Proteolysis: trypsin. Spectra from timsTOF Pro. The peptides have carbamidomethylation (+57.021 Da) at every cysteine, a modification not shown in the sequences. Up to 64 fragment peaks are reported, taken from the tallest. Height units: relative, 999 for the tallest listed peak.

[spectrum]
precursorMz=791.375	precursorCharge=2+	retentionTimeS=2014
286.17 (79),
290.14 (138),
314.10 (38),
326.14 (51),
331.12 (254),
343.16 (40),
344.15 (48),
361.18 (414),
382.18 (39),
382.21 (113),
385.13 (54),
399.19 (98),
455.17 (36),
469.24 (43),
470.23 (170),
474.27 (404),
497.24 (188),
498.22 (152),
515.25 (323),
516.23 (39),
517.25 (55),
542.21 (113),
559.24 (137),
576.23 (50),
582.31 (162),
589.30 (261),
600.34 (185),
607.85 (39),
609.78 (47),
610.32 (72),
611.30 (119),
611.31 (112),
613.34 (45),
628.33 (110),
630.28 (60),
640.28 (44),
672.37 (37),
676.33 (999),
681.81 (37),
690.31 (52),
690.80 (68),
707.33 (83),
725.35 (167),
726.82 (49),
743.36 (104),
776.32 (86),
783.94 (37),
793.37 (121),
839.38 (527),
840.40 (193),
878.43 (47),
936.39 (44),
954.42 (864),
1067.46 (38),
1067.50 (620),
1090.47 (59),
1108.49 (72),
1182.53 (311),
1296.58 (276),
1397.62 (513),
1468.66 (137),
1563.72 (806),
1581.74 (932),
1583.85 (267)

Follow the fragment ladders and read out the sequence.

Precursor: m/z 791.375; charge: 2+; neutral mass: 1580.735 Da.

Series: y; read from: C-terminus; start: water plus a proton (19.018):
y2 290.14: +271.12 = a gap that could be D + R
y3 361.18: +71.04 = A
y4 474.27: +113.09 = L/I
y5 589.30: +115.03 = D
y6 676.33: +87.03 = S
y7 839.38: +163.05 = Y
y8 954.42: +115.04 = D
y9 1067.50: +113.08 = L/I
y10 1182.53: +115.03 = D
y11 1296.58: +114.05 = N
y12 1397.62: +101.04 = T
y13 1468.66: +71.04 = A
Subtracting the last y ion from MH+: 113.08 = L/I

The b-ion series, read from the N-terminus, with a start of 1.007 (one proton):
b 286.17: +285.16 = a gap that could be E + R, or V + W
b 515.25: +229.08 = a gap that could be D + N
b 628.33: +113.08 = L/I
b 743.36: +115.03 = D
b 1108.49: +365.13 = an open gap

Result: LATNDLDYSDLA[271.12], incomplete where a mass is shown. Read L as L or I.

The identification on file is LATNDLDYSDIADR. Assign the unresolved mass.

271.12 = DR (calculated 271.128)
The whole peptide comes to 1580.732 Da, against 1580.735 measured.

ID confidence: near certain
Peak labels: 286.17 [b3]; 290.14 [y2]; 331.12 [int. TND]; 344.15 [y3-NH3]; 361.18 [y3]; 382.21 [b4-H2O]; 474.27 [y4]; 497.24 [b5-H2O]; 498.22 [b5-NH3]; 515.25 [b5]; 589.30 [y5]; 600.34 [a6]; 610.32 [b6-H2O]; 611.30 [b6-NH3]; 628.33 [b6]; 640.28 [y11-NH3^2]; 676.33 [y6]; 690.31 [y12-H2O^2]; 690.80 [y12-NH3^2]; 725.35 [b7-H2O]; 743.36 [b7]; 839.38 [y7]; 954.42 [y8]; 1067.50 [y9]; 1090.47 [b10-H2O]; 1108.49 [b10]; 1182.53 [y10]; 1296.58 [y11]; 1397.62 [y12]; 1468.66 [y13]; 1581.74 [prec]